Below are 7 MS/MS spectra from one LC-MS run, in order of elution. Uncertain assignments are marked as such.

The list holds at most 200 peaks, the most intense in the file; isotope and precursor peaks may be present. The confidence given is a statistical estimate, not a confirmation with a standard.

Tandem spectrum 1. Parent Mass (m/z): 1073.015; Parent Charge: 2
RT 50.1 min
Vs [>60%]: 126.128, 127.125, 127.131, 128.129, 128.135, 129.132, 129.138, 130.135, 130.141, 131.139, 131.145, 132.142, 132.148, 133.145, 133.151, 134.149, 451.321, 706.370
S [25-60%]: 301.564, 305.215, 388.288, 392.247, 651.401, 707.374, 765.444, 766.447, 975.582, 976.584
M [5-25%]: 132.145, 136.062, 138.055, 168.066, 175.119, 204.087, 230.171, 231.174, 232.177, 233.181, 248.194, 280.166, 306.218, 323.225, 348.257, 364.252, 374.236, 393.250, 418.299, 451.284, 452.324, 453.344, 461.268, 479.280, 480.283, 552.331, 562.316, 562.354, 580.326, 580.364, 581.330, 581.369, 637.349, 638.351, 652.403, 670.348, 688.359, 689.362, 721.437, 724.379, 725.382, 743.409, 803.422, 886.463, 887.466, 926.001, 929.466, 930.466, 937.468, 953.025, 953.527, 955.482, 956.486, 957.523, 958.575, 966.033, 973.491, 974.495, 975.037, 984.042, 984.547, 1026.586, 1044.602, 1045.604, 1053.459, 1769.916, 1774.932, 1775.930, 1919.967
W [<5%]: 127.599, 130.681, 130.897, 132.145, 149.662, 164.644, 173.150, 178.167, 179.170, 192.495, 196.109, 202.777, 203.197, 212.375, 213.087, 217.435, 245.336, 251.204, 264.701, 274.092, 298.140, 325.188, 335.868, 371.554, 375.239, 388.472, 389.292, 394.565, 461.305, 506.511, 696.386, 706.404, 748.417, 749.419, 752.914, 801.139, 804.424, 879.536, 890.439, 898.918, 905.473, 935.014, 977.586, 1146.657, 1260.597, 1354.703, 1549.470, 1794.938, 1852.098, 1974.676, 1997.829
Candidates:
- (tmtpro)-SSTGSPT(ph)S(ph)PINAEK(tmtpro) isolated at M+1	80%
- (tmtpro)-SSTGS(ph)PTS(ph)PINAEK(tmtpro) isolated at M+1	20%
Measured neutral mass: 2144.015 Da (M+1 peak)
Peaks accounted for (best match):
y1: 451.321
y2: 580.364
y3: 651.401
y4: 765.444
y6: 975.582
b1: 392.247
b2: 479.280
b3: 580.326
b4: 637.349
b5: 724.379
y2-H2O: 562.354
y4-NH3: 748.417
y7-H3PO4: 1044.602
b2-H2O: 461.268
b3-H2O: 562.316
b5-H2O: 706.370
b6-H2O: 803.422
a1: 364.252
a2: 451.284
a3: 552.331
a5: 696.386
int(PIN): 325.188
intact tag: 305.215
reporter: 126.128
reporter: 127.125
reporter: 127.131
reporter: 128.129
reporter: 128.135
reporter: 129.132
reporter: 129.138
reporter: 130.135
reporter: 130.141
reporter: 131.139
reporter: 131.145
reporter: 132.142
reporter: 132.145
reporter: 132.145
reporter: 132.148
reporter: 133.145
reporter: 133.151
reporter: 134.149
intact tag 13C: 306.218
b1 13C: 393.250
y1 13C: 452.324
b2 13C: 480.283
b3 13C: 581.330
y2 13C: 581.369
b4 13C: 638.351
y3 13C: 652.403
b5-H2O 13C: 707.374
b5 13C: 725.382
y4-NH3 13C: 749.419
y4 13C: 766.447
b6-H2O 13C: 804.424
y6 13C: 976.584
y6 13C2: 977.586
y7-H3PO4 13C: 1045.604

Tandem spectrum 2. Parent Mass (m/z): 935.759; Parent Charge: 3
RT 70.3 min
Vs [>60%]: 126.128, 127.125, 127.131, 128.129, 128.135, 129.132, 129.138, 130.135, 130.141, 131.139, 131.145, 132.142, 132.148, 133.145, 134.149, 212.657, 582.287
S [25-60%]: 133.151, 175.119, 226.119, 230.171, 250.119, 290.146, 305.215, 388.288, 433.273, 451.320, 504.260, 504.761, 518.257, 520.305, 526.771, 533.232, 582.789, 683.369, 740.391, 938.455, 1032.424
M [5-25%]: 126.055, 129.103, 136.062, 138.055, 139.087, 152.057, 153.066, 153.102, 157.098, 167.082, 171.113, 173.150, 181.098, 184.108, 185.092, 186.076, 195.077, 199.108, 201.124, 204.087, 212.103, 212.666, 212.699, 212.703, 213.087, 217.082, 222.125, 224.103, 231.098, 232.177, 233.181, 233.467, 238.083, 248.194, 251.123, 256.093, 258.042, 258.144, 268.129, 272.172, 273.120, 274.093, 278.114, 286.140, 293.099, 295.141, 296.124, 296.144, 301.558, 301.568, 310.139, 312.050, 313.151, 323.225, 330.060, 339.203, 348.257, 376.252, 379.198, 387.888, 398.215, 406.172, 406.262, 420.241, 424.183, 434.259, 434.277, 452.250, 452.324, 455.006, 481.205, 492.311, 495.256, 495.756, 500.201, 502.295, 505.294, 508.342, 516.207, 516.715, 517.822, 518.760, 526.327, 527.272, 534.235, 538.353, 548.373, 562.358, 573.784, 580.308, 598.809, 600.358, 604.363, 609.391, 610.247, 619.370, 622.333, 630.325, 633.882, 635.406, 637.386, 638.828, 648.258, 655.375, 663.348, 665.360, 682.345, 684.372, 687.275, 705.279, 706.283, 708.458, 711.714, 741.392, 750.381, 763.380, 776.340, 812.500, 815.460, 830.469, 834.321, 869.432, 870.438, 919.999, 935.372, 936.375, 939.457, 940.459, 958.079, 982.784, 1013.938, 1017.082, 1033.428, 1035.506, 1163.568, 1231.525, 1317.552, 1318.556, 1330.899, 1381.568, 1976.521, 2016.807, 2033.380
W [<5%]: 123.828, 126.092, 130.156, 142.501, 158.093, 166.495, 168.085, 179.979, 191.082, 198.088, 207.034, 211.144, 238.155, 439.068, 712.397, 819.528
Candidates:
- (tmtpro)-QSYGES(ph)PQLLSPTPTEGDQDDR isolated at M+1	99%
Molecular formula: C108[13C]7H180N29[15N]2O48P
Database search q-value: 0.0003
Measured neutral mass: 2804.255 Da (M+1 peak)
Peaks accounted for:
y1: 175.119
y2: 290.146
y4: 533.232
y5: 648.258
y6: 705.279
y7: 834.321
y9: 1032.424
y9 2+: 516.715
y12: 1317.552
b1: 433.273
b2: 520.305
b3: 683.369
b4: 740.391
b5: 869.432
y1-NH3: 158.093
y2-NH3: 273.120
y4-NH3: 516.207
y6-H2O: 687.275
b2-H2O: 502.295
b3-H2O: 665.360
b6-H3PO4: 938.455
b7-H3PO4: 1035.506
b8-H3PO4: 1163.568
a2: 492.311
a3: 655.375
a4: 712.397
int(SPT-H2O): 268.129
int(SPT): 286.140
int(PQL): 339.203
int(PTEGD): 500.201
intact tag: 305.215
reporter: 126.128
reporter: 127.125
reporter: 127.131
reporter: 128.129
reporter: 128.135
reporter: 129.132
reporter: 129.138
reporter: 130.135
reporter: 130.141
reporter: 131.139
reporter: 131.145
reporter: 132.142
reporter: 132.148
reporter: 133.145
reporter: 133.151
reporter: 134.149
b1 13C: 434.277
y4 13C: 534.235
b3 13C: 684.372
y6 13C: 706.283
b4 13C: 741.392
b5 13C: 870.438
b6-H3PO4 13C: 939.457
b6-H3PO4 13C2: 940.459
y9 13C: 1033.428
y12 13C: 1318.556

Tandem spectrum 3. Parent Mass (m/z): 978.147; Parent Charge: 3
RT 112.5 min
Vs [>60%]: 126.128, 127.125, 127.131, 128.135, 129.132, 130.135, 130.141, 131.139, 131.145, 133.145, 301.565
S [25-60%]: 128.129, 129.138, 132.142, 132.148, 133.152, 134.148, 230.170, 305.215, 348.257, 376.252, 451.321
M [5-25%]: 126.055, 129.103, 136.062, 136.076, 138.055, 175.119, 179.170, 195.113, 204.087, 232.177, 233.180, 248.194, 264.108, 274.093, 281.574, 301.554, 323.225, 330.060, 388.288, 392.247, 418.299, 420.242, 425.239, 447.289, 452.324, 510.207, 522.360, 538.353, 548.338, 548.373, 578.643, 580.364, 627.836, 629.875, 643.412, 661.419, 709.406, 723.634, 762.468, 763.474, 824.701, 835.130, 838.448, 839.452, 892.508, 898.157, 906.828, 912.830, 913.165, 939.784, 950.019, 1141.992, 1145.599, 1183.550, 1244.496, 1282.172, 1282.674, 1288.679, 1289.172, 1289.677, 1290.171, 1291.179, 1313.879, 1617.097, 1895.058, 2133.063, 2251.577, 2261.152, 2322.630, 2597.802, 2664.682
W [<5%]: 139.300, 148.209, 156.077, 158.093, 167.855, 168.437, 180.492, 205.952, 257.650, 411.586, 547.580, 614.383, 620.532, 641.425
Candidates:
- (tmtpro)-AATITGT(ph)LSRIS(ph)LNDDEEEK(tmtpro) isolated at M+1	60%
- (tmtpro)-AATITGTLS(ph)RIS(ph)LNDDEEEK(tmtpro) isolated at M+1	25%
Measured neutral mass: 2931.419 Da (M+1 peak)
Peaks accounted for (best match):
y1: 451.321
y2: 580.364
y3: 709.406
y4: 838.448
b1: 376.252
b2: 447.289
b3: 548.338
b4: 661.419
b5: 762.468
y17-H2O 2+: 1183.550
b4-H2O: 643.412
b10-H3PO4 2+: 629.875
a1: 348.257
intact tag: 305.215
reporter: 126.128
reporter: 127.125
reporter: 127.131
reporter: 128.129
reporter: 128.135
reporter: 129.132
reporter: 129.138
reporter: 130.135
reporter: 130.141
reporter: 131.139
reporter: 131.145
reporter: 132.142
reporter: 132.148
reporter: 133.145
reporter: 133.152
reporter: 134.148
y1 13C: 452.324
b5 13C: 763.474
y4 13C: 839.452

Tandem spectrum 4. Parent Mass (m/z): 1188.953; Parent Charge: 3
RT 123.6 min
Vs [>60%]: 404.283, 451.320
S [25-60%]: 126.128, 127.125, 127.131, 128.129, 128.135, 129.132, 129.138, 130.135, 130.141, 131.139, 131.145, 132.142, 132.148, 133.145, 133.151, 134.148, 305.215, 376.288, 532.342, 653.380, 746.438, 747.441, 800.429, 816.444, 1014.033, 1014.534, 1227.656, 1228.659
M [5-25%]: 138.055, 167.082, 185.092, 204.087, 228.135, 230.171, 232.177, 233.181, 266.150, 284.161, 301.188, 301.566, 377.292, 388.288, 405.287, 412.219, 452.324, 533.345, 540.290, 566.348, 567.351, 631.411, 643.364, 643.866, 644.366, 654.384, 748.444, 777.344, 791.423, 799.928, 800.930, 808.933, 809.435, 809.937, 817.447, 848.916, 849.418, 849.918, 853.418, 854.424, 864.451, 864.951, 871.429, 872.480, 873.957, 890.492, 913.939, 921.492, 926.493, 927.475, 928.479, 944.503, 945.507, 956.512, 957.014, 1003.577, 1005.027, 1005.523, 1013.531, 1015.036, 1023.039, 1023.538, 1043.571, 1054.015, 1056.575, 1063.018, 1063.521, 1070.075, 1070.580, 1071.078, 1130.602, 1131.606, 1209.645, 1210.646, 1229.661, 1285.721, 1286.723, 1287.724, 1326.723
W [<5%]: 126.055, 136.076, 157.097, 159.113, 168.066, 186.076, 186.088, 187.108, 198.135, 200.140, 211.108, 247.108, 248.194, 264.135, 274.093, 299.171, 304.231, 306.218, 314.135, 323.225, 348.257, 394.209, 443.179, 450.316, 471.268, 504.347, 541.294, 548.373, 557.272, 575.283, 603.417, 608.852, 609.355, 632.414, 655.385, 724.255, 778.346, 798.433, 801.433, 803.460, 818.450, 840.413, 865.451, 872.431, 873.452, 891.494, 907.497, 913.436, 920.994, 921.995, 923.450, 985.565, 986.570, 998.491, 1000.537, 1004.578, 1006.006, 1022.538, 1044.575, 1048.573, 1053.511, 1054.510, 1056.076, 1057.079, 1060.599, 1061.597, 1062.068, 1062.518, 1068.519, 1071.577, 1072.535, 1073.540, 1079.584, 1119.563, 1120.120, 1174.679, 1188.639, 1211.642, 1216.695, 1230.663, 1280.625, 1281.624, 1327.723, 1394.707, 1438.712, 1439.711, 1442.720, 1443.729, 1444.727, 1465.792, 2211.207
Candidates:
- (tmtpro)-VQVDGSIGRS(ph)PTDEIANLVPSVQYSDK(tmtpro) isolated at M+2	98%
Molecular formula: C139[13C]14H251N36[15N]4O54P
Protein: Adenylate cyclase type 9 (Adcy9, P51830)
Species: Mus musculus
Measured neutral mass: 3563.837 Da (M+2 peak)
Peaks accounted for:
y1: 451.320
y2: 566.348
y3: 653.380
y4: 816.444
y5: 944.503
y6: 1043.571
y7: 1130.602
y8: 1227.656
y9: 1326.723
y20 2+: 1280.625
b1: 404.283
b2: 532.342
b3: 631.411
b4: 746.438
b5: 803.460
b6: 890.492
b7: 1003.577
b8: 1060.599
b9: 1216.695
b9 2+: 608.852
b13 2+: 848.916
b14 2+: 913.436
b17 2+: 1062.518
y4-H2O: 798.433
y5-H2O: 926.493
y5-NH3: 927.475
y8-H2O: 1209.645
b6-H2O: 872.480
b7-H2O: 985.565
b10-H3PO4: 1285.721
b10-H3PO4 2+: 643.364
b13-H3PO4 2+: 799.928
b14-H3PO4 2+: 864.451
b15-H3PO4 2+: 920.994
b16-H3PO4 2+: 956.512
b17-H3PO4 2+: 1013.531
b17-H2O 2+: 1053.511
b17-NH3 2+: 1054.015
b18-H3PO4 2+: 1070.075
a1: 376.288
a2: 504.347
a3: 603.417
int(PS-CO): 157.097
int(SV-CO): 159.113
int(PS-H2O): 167.082
int(PS): 185.092
int(AN): 186.088
int(SV): 187.108
int(QV-CO): 200.140
int(QV): 228.135
int(VPS-H2O): 266.150
int(VPS): 284.161
int(IAN): 299.171
int(PTD): 314.135
int(PSVQ): 412.219
int(PTDE): 443.179
int(PSVQY): 575.283
Y immonium: 136.076
intact tag: 305.215
reporter: 126.128
reporter: 127.125
reporter: 127.131
reporter: 128.129
reporter: 128.135
reporter: 129.132
reporter: 129.138
reporter: 130.135
reporter: 130.141
reporter: 131.139
reporter: 131.145
reporter: 132.142
reporter: 132.148
reporter: 133.145
reporter: 133.151
reporter: 134.148
intact tag 13C: 306.218
a1 13C: 377.292
b1 13C: 405.287
y1 13C: 452.324
b2 13C: 533.345
y2 13C: 567.351
b9 2+ 13C: 609.355
b3 13C: 632.414
b10-H3PO4 2+ 13C: 643.866
b10-H3PO4 2+ 13C2: 644.366
y3 13C: 654.384
y3 13C2: 655.385
b4 13C: 747.441
b4 13C2: 748.444
b13-H3PO4 2+ 13C: 800.429
b13-H3PO4 2+ 13C2: 800.930
b13-H3PO4 2+ 13C3: 801.433
y4 13C: 817.447
y4 13C2: 818.450
b13 2+ 13C: 849.418
b13 2+ 13C2: 849.918
b14-H3PO4 2+ 13C: 864.951
b14-H3PO4 2+ 13C2: 865.451
b6 13C: 891.494
b14 2+ 13C: 913.939
b15-H3PO4 2+ 13C: 921.492
b15-H3PO4 2+ 13C2: 921.995
y5-NH3 13C: 928.479
y5 13C: 945.507
b16-H3PO4 2+ 13C: 957.014
b7-H2O 13C: 986.570
b7 13C: 1004.578
b17-H3PO4 2+ 13C: 1014.033
b17-H3PO4 2+ 13C2: 1014.534
b17-H3PO4 2+ 13C3: 1015.036
y6 13C: 1044.575
b17-NH3 2+ 13C: 1054.510
b8 13C: 1061.597
b17 2+ 13C: 1063.018
b17 2+ 13C2: 1063.521
b18-H3PO4 2+ 13C: 1070.580
b18-H3PO4 2+ 13C2: 1071.078
b18-H3PO4 2+ 13C3: 1071.577
y7 13C: 1131.606
y8-H2O 13C: 1210.646
y8-H2O 13C2: 1211.642
y8 13C: 1228.659
y8 13C2: 1229.661
y8 13C3: 1230.663
b10-H3PO4 13C: 1286.723
b10-H3PO4 13C2: 1287.724
y9 13C: 1327.723

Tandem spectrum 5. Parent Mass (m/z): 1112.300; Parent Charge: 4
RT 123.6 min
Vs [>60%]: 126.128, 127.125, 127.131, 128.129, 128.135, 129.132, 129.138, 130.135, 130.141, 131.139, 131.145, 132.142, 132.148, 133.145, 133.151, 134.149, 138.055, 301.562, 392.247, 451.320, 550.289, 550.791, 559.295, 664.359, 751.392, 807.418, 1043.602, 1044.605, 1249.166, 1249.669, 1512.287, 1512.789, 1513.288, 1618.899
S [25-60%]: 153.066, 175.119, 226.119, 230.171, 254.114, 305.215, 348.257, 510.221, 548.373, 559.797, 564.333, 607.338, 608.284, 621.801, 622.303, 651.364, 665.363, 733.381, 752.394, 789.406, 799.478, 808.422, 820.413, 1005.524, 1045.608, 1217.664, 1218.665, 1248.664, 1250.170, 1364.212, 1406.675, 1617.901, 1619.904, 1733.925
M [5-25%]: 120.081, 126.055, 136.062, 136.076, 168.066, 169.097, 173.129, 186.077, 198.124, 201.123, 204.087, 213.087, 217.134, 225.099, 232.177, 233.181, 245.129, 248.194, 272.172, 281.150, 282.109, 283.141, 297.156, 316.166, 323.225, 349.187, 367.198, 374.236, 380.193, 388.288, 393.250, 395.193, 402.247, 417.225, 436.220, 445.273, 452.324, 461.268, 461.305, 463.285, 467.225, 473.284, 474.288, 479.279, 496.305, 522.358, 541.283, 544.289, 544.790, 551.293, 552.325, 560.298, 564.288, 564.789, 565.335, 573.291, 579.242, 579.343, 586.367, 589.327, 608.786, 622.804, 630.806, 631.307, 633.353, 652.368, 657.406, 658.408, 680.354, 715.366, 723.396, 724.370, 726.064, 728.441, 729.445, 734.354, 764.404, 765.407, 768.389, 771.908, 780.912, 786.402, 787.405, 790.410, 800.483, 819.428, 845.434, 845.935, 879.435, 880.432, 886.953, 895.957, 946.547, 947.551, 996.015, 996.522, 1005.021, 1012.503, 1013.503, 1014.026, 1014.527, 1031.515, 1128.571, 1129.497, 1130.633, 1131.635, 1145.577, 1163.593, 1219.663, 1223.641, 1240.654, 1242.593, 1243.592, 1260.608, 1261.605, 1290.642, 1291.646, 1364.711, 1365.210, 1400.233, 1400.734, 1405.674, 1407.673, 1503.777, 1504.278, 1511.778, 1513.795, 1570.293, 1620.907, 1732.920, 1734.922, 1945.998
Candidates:
- (tmtpro)-SSQGSS(ph)M(ox)EIDPQATEPGQLRPDDSLTVSSPFAAAIAGAVR isolated at M+2	80%
- (tmtpro)-SSQGS(ph)SM(ox)EIDPQATEPGQLRPDDSLTVSSPFAAAIAGAVR isolated at M+2	5%
Protein: SH3 and multiple ankyrin repeat domains protein 2 (Shank2, Q80Z38)
Species: Mus musculus
Measured neutral mass: 4445.171 Da (M+2 peak)
Peaks accounted for (best match):
y1: 175.119
y4: 402.247
y5: 473.284
y6: 586.367
y7: 657.406
y8: 728.441
y9: 799.478
y10: 946.547
y11: 1043.602
y12: 1130.633
y13: 1217.664
y17: 1617.901
y18: 1732.920
y25 2+: 1248.664
y30 2+: 1511.778
b1: 392.247
b2: 479.279
b3: 607.338
b4: 664.359
b5: 751.392
b2-H2O: 461.268
b3-H2O: 589.327
b5-H2O: 733.381
b6-H3PO4: 820.413
a3: 579.343
a5: 723.396
int(PGQ): 283.141
int(PQA): 297.156
int(PFA): 316.166
int(PGQLR): 552.325
F immonium: 120.081
intact tag: 305.215
reporter: 126.128
reporter: 127.125
reporter: 127.131
reporter: 128.129
reporter: 128.135
reporter: 129.132
reporter: 129.138
reporter: 130.135
reporter: 130.141
reporter: 131.139
reporter: 131.145
reporter: 132.142
reporter: 132.148
reporter: 133.145
reporter: 133.151
reporter: 134.149
b1 13C: 393.250
y5 13C: 474.288
y7 13C: 658.408
b4 13C: 665.363
y8 13C: 729.445
b5 13C: 752.394
y9 13C: 800.483
y10 13C: 947.551
y11 13C: 1044.605
y11 13C2: 1045.608
y12 13C: 1131.635
y13 13C: 1218.665
y13 13C2: 1219.663
y25 2+ 13C: 1249.166
y25 2+ 13C2: 1249.669
y25 2+ 13C3: 1250.170
y30 2+ 13C: 1512.287
y30 2+ 13C2: 1512.789
y30 2+ 13C3: 1513.288
y17 13C: 1618.899
y17 13C2: 1619.904
y17 13C3: 1620.907
y18 13C: 1733.925
y18 13C2: 1734.922

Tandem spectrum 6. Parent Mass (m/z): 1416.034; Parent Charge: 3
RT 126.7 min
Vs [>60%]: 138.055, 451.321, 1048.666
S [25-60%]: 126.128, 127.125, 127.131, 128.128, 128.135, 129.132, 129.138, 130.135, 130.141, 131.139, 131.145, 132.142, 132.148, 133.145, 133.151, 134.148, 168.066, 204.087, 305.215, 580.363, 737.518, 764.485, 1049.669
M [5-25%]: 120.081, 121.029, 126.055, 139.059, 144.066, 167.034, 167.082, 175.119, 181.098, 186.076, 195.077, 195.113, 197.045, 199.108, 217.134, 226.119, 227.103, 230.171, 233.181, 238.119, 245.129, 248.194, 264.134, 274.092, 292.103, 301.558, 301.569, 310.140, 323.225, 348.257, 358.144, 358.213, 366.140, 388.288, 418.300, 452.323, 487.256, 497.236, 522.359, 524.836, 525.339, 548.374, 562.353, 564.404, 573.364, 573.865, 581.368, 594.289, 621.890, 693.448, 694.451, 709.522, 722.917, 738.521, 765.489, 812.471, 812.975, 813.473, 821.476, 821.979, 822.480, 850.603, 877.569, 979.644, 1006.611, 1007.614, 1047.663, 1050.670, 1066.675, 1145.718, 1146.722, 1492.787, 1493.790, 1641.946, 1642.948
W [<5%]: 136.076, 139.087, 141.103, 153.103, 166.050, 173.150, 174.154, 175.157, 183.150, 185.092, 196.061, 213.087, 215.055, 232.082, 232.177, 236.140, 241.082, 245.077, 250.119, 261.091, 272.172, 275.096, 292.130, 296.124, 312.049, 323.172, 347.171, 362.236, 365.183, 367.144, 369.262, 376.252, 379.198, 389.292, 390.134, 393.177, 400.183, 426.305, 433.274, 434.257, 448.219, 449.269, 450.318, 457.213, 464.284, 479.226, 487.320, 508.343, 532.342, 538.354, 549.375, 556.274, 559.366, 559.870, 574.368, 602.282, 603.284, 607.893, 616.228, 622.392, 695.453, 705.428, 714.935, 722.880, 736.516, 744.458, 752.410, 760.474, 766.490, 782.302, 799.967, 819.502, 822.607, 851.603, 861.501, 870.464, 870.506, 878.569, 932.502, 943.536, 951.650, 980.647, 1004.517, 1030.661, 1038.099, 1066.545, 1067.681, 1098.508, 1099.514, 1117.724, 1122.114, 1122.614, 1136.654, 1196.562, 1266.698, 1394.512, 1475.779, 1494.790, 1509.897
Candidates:
- (tmtpro)-K(tmtpro)LES(ph)PPPSTNPFLEDETT(ph)PEMEELALEK(tmtpro) isolated at M+2	75%
- (tmtpro)-K(tmtpro)LES(ph)PPPSTNPFLEDET(ph)TPEMEELALEK(tmtpro) isolated at M+2	25%
Protein: Vacuolar protein sorting-associated protein 53 homolog (Vps53, Q8CCB4)
Species: Mus musculus
Measured neutral mass: 4245.080 Da (M+2 peak)
Peaks accounted for (best match):
y1: 451.321
y2: 580.363
y3: 693.448
y4: 764.485
y5: 877.569
y6: 1006.611
y8: 1266.698
y10: 1492.787
b1: 737.518
b1 2+: 369.262
b2: 850.603
b3: 979.644
b10 2+: 870.464
y2-H2O: 562.353
b4-H3PO4: 1048.666
b4-H3PO4 2+: 524.836
b5-H3PO4: 1145.718
b5-H3PO4 2+: 573.364
b6-H3PO4 2+: 621.890
b10-H3PO4: 1641.946
b10-H3PO4 2+: 821.476
b12-H3PO4 2+: 943.536
b15-H3PO4 2+: 1122.114
a1: 709.522
a2: 822.607
a3: 951.650
int(PEM): 358.144
int(PFL): 358.213
int(PPPS): 379.198
int(EME): 390.134
int(PSTN): 400.183
int(PFLE): 487.256
int(PPSTN): 497.236
int(PPPSTN): 594.289
int(PFLED): 602.282
int(PEMEE): 616.228
F immonium: 120.081
intact tag: 305.215
reporter: 126.128
reporter: 127.125
reporter: 127.131
reporter: 128.128
reporter: 128.135
reporter: 129.132
reporter: 129.138
reporter: 130.135
reporter: 130.141
reporter: 131.139
reporter: 131.145
reporter: 132.142
reporter: 132.148
reporter: 133.145
reporter: 133.151
reporter: 134.148
y1 13C: 452.323
b4-H3PO4 2+ 13C: 525.339
b5-H3PO4 2+ 13C: 573.865
b5-H3PO4 2+ 13C2: 574.368
y2 13C: 581.368
int(PFLED) 13C: 603.284
b6-H3PO4 2+ 13C: 622.392
y3 13C: 694.451
y3 13C2: 695.453
b1 13C: 738.521
y4 13C: 765.489
y4 13C2: 766.490
b10-H3PO4 2+ 13C: 821.979
b10-H3PO4 2+ 13C2: 822.480
b2 13C: 851.603
y5 13C: 878.569
b3 13C: 980.647
y6 13C: 1007.614
b4-H3PO4 13C: 1049.669
b4-H3PO4 13C2: 1050.670
b15-H3PO4 2+ 13C: 1122.614
b5-H3PO4 13C: 1146.722
y10 13C: 1493.790
y10 13C2: 1494.790
b10-H3PO4 13C: 1642.948

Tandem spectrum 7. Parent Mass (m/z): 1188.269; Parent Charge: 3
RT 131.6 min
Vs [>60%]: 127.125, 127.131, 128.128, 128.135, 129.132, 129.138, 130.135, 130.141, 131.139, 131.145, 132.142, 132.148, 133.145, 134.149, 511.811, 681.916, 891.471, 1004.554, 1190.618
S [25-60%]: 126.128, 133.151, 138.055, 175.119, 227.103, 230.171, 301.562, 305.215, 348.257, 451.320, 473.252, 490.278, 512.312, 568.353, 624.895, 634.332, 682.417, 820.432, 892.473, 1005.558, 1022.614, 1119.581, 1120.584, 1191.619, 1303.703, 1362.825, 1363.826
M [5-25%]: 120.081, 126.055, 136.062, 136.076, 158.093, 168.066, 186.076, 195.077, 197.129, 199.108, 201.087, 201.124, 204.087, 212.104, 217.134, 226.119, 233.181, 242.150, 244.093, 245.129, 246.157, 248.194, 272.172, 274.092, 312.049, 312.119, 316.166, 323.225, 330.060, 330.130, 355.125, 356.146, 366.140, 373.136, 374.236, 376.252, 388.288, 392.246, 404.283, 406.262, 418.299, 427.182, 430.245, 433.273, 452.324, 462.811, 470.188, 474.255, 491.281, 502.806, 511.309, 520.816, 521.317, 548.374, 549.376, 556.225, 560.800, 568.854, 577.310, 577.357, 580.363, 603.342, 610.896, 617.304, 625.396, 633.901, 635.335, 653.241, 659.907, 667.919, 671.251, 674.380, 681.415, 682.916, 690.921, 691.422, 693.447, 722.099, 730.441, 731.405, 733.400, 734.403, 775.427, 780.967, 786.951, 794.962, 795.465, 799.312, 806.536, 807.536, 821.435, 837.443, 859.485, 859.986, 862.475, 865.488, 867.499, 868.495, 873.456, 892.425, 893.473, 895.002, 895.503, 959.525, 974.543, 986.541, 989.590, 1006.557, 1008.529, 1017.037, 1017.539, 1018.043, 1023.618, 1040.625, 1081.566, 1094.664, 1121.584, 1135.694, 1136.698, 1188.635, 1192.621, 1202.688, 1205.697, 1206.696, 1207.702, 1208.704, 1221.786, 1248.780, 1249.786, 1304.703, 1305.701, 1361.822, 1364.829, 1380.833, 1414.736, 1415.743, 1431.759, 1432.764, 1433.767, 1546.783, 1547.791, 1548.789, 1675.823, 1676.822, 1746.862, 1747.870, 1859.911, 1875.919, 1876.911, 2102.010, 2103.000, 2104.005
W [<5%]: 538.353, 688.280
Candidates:
- (tmtpro)-S(ph)K(tmtpro)TDLLNPEEAEDQLADIASVGSPFAR isolated at M+1	55%
- (tmtpro)-SK(tmtpro)T(ph)DLLNPEEAEDQLADIASVGSPFAR isolated at M+1	45%
Protein: Voltage-dependent P/Q-type calcium channel subunit alpha-1A (Cacna1a, P97445)
Species: Mus musculus
Measured neutral mass: 3561.785 Da (M+1 peak)
Peaks accounted for (best match):
y1: 175.119
y2: 246.157
y4: 490.278
y5: 577.310
y6: 634.332
y7: 733.400
y8: 820.432
y9: 891.471
y10: 1004.554
y11: 1119.581
y12: 1190.618
y13: 1303.703
y14: 1431.759
y15: 1546.783
y16: 1675.823
y17: 1746.862
y18: 1875.919
y20: 2102.010
b4 2+: 560.800
y1-NH3: 158.093
y4-NH3: 473.252
y6-NH3: 617.304
y9-H2O: 873.456
y10-H2O: 986.541
y14-NH3: 1414.736
b2-H3PO4: 806.536
b4-H3PO4: 1022.614
b4-H3PO4 2+: 511.811
b5-H3PO4: 1135.694
b5-H3PO4 2+: 568.353
b6-H3PO4: 1248.780
b6-H3PO4 2+: 624.895
b7-H3PO4: 1362.825
b7-H3PO4 2+: 681.916
b8-H3PO4 2+: 730.441
b9-H3PO4 2+: 794.962
b10-H3PO4 2+: 859.485
b11-H3PO4 2+: 895.002
b12-H3PO4 2+: 959.525
b13-H3PO4 2+: 1017.037
int(PE-CO): 199.108
int(EA): 201.087
int(NP): 212.104
int(PF-CO): 217.134
int(PE): 227.103
int(QL): 242.150
int(DQ): 244.093
int(PF): 245.129
int(EEA-H2O): 312.119
int(PFA): 316.166
int(EEA): 330.130
int(EDQ-H2O): 355.125
int(PEE): 356.146
int(EDQ): 373.136
int(PEEA): 427.182
int(NPEE): 470.188
int(PEEAE): 556.225
int(PEEAED): 671.251
F immonium: 120.081
intact tag: 305.215
reporter: 126.128
reporter: 127.125
reporter: 127.131
reporter: 128.128
reporter: 128.135
reporter: 129.132
reporter: 129.138
reporter: 130.135
reporter: 130.141
reporter: 131.139
reporter: 131.145
reporter: 132.142
reporter: 132.148
reporter: 133.145
reporter: 133.151
reporter: 134.149
y4-NH3 13C: 474.255
y4 13C: 491.281
b4-H3PO4 2+ 13C: 512.312
b5-H3PO4 2+ 13C: 568.854
b6-H3PO4 2+ 13C: 625.396
y6 13C: 635.335
b7-H3PO4 2+ 13C: 682.417
b7-H3PO4 2+ 13C2: 682.916
y7 13C: 734.403
b9-H3PO4 2+ 13C: 795.465
b2-H3PO4 13C: 807.536
y8 13C: 821.435
b10-H3PO4 2+ 13C: 859.986
y9 13C: 892.473
y9 13C2: 893.473
b11-H3PO4 2+ 13C: 895.503
y10 13C: 1005.558
y10 13C2: 1006.557
b13-H3PO4 2+ 13C: 1017.539
b13-H3PO4 2+ 13C2: 1018.043
b4-H3PO4 13C: 1023.618
y11 13C: 1120.584
y11 13C2: 1121.584
b5-H3PO4 13C: 1136.698
y12 13C: 1191.619
y12 13C2: 1192.621
b6-H3PO4 13C: 1249.786
y13 13C: 1304.703
y13 13C2: 1305.701
b7-H3PO4 13C: 1363.826
b7-H3PO4 13C2: 1364.829
y14-NH3 13C: 1415.743
y14 13C: 1432.764
y14 13C2: 1433.767
y15 13C: 1547.791
y15 13C2: 1548.789
y16 13C: 1676.822
y17 13C: 1747.870
y18 13C: 1876.911
y20 13C: 2103.000
y20 13C2: 2104.005

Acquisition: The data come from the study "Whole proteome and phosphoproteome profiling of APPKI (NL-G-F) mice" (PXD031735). Taxon: Mus musculus. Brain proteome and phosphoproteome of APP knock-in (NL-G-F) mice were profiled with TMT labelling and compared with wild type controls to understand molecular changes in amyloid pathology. Conditions of this sample: material: brain. The protease used was trypsin. Run on Q Exactive HF, fragmented with HCD.